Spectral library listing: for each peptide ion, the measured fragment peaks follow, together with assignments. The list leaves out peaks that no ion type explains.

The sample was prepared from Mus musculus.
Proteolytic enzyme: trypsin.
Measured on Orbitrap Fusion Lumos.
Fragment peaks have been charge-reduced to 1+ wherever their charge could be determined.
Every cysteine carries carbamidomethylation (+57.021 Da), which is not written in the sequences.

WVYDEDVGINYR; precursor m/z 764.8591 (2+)
136.075:14% <Imm-Y>
159.091:21% <Imm-W>
175.119:7% <y1>
228.134:7% <int. IN>
258.158:47% <a2>
278.111:5% <int. NY>
286.153:12% <b2>
452.227:5% <y3>
622.328:16% <y5>
721.394:22% <y6>
836.420:13% <y7>
947.441:10% <y8-H2O>
965.458:19% <y8>
1080.485:30% <y9>
1243.544:100% <y10>
1342.609:9% <y11>
ID confidence: very strong

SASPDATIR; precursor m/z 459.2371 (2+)
131.082:27% <a2>
157.097:8% <int. SP-CO>
158.093:2% <y1-NH3>
159.077:30% <b2>
167.081:2% <int. SP-H2O>
173.092:2% <int. AT>
175.119:19% <y1>
185.092:7% <int. SP>
187.145:5% <int. TI-CO>
213.088:7% <int. PD>
215.139:2% <int. TI>
246.109:5% <b3>
282.109:5% <int. SPD-H2O>
284.126:3% <int. PDA>
288.204:4% <y2>
300.119:2% <int. SPD>
325.153:2% <b4-H2O>
327.684:2% <y6-H2O²⁺>
380.206:4% <y7²⁺>
385.171:2% <int. PDAT>
389.251:7% <y3>
557.302:2% <y5-H2O>
575.316:48% <y5>
655.344:3% <y6-NH3>
672.369:100% <y6>
741.390:8% <y7-H2O>
759.399:27% <y7>
ID confidence: very strong